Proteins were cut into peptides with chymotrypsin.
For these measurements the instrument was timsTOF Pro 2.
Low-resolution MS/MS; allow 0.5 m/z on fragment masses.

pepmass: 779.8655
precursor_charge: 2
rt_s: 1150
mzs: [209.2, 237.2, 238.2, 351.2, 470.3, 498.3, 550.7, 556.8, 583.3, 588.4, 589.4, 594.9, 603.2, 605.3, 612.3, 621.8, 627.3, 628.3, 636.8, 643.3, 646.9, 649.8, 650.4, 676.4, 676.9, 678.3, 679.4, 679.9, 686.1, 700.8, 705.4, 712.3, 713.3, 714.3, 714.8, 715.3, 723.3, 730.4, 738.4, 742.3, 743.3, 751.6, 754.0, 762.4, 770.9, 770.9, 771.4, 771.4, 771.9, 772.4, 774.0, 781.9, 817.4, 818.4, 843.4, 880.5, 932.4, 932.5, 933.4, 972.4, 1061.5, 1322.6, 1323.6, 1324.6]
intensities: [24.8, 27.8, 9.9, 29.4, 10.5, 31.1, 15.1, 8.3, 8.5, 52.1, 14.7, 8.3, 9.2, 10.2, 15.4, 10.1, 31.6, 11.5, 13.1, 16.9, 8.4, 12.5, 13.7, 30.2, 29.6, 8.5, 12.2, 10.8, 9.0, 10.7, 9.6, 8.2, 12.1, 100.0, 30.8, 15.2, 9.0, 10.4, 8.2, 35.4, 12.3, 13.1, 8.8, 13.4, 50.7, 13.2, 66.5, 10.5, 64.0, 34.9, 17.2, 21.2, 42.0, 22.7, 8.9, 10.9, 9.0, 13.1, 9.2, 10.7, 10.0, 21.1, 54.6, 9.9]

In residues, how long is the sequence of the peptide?
Its length is 13 residues.

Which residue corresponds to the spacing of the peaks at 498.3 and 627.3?
The match is glutamate (E): gap 129.0, residue mass 129.0.

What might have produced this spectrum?
HVNFEDNDNRSVL
Confidence in the match: 0.99
Other possibilities: none

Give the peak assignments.
588.4 y5, 817.4 y7, 932.5 y8, 1061.5 y9, 1322.6 y11, 237.2 b2, 351.2 b3, 498.3 b4, 627.3 b5, 742.3 b6, 209.2 a2, 470.3 a4, 714.3 b12++ or a6, 770.9 p-H2O++, 589.4 y5 13C, 628.3 b5 13C, 743.3 b6 13C, 818.4 y7 13C, 933.4 y8 13C